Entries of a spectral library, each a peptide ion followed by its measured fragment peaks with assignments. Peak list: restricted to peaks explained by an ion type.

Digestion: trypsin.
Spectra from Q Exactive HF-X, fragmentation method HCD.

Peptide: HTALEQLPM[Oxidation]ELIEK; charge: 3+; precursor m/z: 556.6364
101.0728 / 25% immonium Q, 102.0568 / 17% immonium E, 110.0732 / 18% immonium H, 129.1042 / 26% y1-H2O, 130.0883 / 13% y1-NH3, 147.1150 / 26% y1, 239.1173 / 22% b2, 276.6463 / 18% b5^2, 310.1536 / 16% b3, 374.1440 / 19% internal PM[Oxidation]E
406.2373 / 15% y7-CH4SO^2, 423.2401 / 56% b4, 438.2366 / 82% y7^2, 487.2286 / 27% internal LPM[Oxidation]E, 534.2762 / 10% b5-H2O, 552.2854 / 62% b5, 600.3148 / 12% internal PM[Oxidation]ELI, 631.3787 / 13% y5, 652.3514 / 10% a6, 680.3455 / 100% b6
761.3997 / 60% b13^2, 778.4117 / 12% y6, 793.4359 / 17% b7, 811.4676 / 58% y7-CH4SO, 875.4653 / 86% y7
Match confidence: 99%